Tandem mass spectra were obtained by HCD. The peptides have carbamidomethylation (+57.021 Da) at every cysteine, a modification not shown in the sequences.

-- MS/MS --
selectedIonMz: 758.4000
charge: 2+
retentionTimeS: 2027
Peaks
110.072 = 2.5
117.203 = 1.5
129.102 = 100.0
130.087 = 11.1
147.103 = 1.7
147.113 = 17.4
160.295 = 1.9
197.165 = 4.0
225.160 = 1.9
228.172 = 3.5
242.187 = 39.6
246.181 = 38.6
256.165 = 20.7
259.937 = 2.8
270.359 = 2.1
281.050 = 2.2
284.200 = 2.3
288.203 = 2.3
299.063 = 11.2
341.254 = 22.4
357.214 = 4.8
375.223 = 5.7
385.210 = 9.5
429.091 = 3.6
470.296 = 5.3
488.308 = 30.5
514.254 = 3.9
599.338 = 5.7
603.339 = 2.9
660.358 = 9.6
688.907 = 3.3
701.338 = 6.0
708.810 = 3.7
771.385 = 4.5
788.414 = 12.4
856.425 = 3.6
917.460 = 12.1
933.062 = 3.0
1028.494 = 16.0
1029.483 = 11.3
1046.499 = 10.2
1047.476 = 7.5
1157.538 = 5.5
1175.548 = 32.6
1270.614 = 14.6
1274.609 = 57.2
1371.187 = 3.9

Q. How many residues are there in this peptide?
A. 13 residues.

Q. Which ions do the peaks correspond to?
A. 129.102 y1-H2O | 130.087 y1-NH3 | 147.113 y1 | 225.160 b2-NH3 | 228.172 y2-H2O | 242.187 b2 | 246.181 y2 | 341.254 b3 | 357.214 y3-H2O | 375.223 y3 | 470.296 b4 | 488.308 y4 | 599.338 b5 | 603.339 y5 | 660.358 y6 | 771.385 y7-NH3 | 788.414 y7 | 917.460 y8 | 1028.494 b9 | 1029.483 y9-NH3 | 1046.499 y9 | 1157.538 y10-H2O | 1175.548 y10 | 1270.614 b11 | 1274.609 y11

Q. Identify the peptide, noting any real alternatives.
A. IKVEEEQGDIEVK
Chance of being right: 99%
Other possibilities: none close

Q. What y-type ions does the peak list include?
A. y1, y2, y3, y4, y5, y6, y7, y8, y9, y10 and y11.

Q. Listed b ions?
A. b2, b3, b4, b5, b9 and b11.